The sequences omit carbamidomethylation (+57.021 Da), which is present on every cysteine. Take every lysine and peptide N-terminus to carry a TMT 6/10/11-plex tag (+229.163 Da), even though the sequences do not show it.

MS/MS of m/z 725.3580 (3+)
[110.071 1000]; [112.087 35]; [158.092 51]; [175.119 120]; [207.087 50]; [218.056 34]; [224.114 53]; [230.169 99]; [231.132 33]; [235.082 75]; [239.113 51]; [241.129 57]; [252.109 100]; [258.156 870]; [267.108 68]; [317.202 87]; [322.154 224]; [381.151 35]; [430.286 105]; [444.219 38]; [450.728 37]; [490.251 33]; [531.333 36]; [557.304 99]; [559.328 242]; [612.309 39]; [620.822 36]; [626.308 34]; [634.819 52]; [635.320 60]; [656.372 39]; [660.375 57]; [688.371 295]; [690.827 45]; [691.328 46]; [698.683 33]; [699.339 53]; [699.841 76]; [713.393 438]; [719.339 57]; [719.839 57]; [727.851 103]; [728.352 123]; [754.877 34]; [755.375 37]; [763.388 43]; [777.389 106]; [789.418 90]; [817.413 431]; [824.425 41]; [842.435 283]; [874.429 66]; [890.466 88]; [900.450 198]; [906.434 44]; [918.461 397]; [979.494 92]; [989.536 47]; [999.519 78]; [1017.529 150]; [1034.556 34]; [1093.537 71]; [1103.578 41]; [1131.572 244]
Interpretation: SLEEETVNHEGVLADM[Oxidation]R, almost certain
PTMs: oxidation on M16
Molecular formula: C87[13C]4H149N24[15N]O34S
Precursor error: -0.1 ppm
Cleavages seen: 13 of 16
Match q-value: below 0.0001
Precursor neutral mass: 2173.052 Da
Peak identities: 110.071 [Imm-H], 112.087 [Imm-R-NH3], 158.092 [y(1)-NH3], 175.119 [y(1)], 224.114 [int. NH-CO], 230.169 [whole tag], 239.113 [int. HE-CO], 252.109 [int. NH], 258.156 [y(2)-CH4SO], 267.108 [int. HE], 317.202 [b(1)], 322.154 [y(2)], 381.151 [int. NHE], 430.286 [b(2)], 444.219 [y(4)-CH4SO], 531.333 [a(3)], 557.304 [y(5)-CH4SO], 559.328 [b(3)], 626.308 [b(9)-NH3^2], 634.819 [b(9)^2], 635.320 [b(9)^2 isotope], 656.372 [y(6)-CH4SO], 660.375 [a(4)], 688.371 [b(4)], 690.827 [b(10)-NH3^2], 691.328 [b(10)-NH3^2 isotope], 699.339 [b(10)^2], 699.841 [b(10)^2 isotope], 713.393 [y(7)-CH4SO], 719.339 [b(11)-NH3^2], 719.839 [b(11)-NH3^2 isotope], 727.851 [b(11)^2], 728.352 [b(11)^2 isotope], 777.389 [y(7)], 789.418 [a(5)], 817.413 [b(5)], 842.435 [y(8)-CH4SO], 890.466 [a(6)], 900.450 [b(6)-H2O], 906.434 [y(8)], 918.461 [b(6)], 979.494 [y(9)-CH4SO], 989.536 [a(7)], 999.519 [b(7)-H2O], 1017.529 [b(7)], 1093.537 [y(10)-CH4SO], 1103.578 [a(8)], 1131.572 [b(8)]

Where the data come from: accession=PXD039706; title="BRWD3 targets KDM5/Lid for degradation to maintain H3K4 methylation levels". The sample is from Drosophila melanogaster. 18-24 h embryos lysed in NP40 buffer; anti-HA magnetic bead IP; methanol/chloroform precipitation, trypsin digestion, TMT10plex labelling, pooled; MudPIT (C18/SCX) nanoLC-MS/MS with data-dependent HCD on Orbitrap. Sample details: material: embryos; time: 18-24 h after egg laying; extract: anti-HA immunoprecipitation; mixed conditions: BRWD3-HA IP and Oregon-R control IP, 3 replicates each. Digestion of the proteins employed trypsin. The instrument was Orbitrap Fusion, and the fragmentation method was HCD.